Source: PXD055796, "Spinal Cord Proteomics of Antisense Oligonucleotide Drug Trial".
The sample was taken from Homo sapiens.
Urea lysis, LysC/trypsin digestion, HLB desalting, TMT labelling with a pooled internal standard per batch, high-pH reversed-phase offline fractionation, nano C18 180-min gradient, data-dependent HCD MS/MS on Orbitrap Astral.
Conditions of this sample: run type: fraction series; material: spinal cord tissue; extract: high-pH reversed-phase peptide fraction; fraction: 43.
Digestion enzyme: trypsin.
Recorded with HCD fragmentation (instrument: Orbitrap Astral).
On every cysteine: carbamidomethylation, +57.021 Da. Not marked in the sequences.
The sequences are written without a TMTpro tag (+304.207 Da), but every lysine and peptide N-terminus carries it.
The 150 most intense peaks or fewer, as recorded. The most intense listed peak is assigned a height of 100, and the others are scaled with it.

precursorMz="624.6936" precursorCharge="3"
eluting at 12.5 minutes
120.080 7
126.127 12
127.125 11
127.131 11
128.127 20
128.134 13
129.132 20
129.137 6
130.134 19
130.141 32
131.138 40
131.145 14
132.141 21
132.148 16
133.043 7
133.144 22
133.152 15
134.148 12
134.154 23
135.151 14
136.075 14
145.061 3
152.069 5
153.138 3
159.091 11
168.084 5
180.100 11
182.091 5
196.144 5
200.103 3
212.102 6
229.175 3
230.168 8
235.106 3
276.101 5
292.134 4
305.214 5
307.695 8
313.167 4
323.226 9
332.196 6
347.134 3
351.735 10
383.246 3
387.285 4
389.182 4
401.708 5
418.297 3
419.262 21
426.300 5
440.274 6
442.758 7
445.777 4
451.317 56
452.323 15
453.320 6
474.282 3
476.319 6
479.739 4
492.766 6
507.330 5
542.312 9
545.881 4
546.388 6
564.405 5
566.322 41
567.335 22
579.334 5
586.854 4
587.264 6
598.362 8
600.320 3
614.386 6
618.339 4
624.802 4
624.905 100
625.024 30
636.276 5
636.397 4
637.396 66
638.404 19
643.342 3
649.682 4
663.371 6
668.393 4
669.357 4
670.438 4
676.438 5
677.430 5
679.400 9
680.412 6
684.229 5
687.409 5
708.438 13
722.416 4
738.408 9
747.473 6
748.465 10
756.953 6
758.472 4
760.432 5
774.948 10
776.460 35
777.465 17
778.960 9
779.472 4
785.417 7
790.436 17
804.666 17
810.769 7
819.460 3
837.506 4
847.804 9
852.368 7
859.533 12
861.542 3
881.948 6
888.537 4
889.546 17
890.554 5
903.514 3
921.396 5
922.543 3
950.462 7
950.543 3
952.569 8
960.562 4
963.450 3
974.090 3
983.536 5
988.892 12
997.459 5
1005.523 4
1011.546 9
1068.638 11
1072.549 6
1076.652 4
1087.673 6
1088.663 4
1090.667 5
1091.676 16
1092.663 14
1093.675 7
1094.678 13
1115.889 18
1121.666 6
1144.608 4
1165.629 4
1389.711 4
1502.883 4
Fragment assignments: 451.317: y1, 637.396: y2, 708.438: y3, 983.536: y5, 419.262: b1, 566.322: b2, 663.371: b3, 776.460: b4, 889.546: b5, 819.460: y4-NH3, 748.465: a4, 347.134: internal-M(+15.99)QA, 389.182: internal-LM(+15.99)Q, 120.080: immonium F, 159.091: immonium W, 305.214: cleaved tag, 126.127: reporter, 127.125: reporter, 127.131: reporter, 128.127: reporter, 128.134: reporter, 129.132: reporter, 129.137: reporter, 130.134: reporter, 130.141: reporter, 131.138: reporter, 131.145: reporter, 132.141: reporter, 132.148: reporter, 133.144: reporter, 133.152: reporter, 134.148: reporter, 134.154: reporter, 135.151: reporter, 452.323: y1 isotope, 638.404: y2 isotope, 777.465: b4 isotope, 890.554: b5 isotope
Possible sequences:
* NFPLLM(+15.99)QAWK (0.99)
Error: -1.9 ppm
Share of listed intensity explained: 45%
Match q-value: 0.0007
Protein: Aldehyde dehydrogenase, mitochondrial (ALDH2, P05091)
Residues: 186-195
Species: Homo sapiens
Observed mass: 1871.059 Da
Cleavage: one end was not made by the enzyme
Stretches of unproven order: M6-Q7